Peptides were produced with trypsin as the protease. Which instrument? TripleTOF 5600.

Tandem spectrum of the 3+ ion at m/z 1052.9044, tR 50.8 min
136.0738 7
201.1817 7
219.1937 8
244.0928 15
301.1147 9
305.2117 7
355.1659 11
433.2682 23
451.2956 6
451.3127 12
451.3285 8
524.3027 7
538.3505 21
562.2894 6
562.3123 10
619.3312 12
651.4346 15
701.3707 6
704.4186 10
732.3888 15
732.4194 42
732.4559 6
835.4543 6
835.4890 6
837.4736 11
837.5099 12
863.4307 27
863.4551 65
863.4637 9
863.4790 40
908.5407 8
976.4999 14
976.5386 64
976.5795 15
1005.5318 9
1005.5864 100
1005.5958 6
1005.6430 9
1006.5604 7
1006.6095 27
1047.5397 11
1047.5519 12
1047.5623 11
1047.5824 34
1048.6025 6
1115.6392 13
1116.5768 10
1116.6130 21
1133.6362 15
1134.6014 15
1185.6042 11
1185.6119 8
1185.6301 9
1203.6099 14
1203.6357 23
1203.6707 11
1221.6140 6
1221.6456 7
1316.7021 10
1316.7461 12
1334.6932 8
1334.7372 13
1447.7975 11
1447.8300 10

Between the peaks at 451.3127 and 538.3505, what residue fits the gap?
Spacing 87.0378 -> serine (S), residue mass 87.0320.

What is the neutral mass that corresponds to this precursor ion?
Applying (m/z − 1.00728) × 3 yields 3155.691 Da.

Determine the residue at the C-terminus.
Lysine, symbol K.

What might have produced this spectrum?
* [+304.2054]-QEGLMIASSLLNEGYLQPAGELSK[+304.2054] | firm, 99%

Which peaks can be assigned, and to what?
m/z 136.0738: imm(Y)
m/z 244.0928: NE internal
m/z 301.1147: NEG internal
m/z 305.2117: tag ion
m/z 433.2682: b1+
m/z 451.3127: y1+
m/z 538.3505: y2+
m/z 562.3123: b2+
m/z 619.3312: b3+
m/z 651.4346: y3+
m/z 732.4194: b4+
m/z 837.5099: y5+
m/z 863.4637: b5+
m/z 908.5407: y6+
m/z 976.5386: b6+
m/z 1005.5864: y7+
m/z 1047.5824: b7+
m/z 1115.6392: y8-H2O+
m/z 1116.6130: b8-H2O+
m/z 1133.6362: y8+
m/z 1134.6014: b8+
m/z 1203.6357: b9-H2O+
m/z 1221.6456: b9+
m/z 1316.7021: b10-H2O+
m/z 1334.7372: b10+
m/z 1447.7975: b11+

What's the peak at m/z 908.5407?
What appears at m/z 908.5407 is y6+, namely the last 6 residues (AGELSK), charge 1+.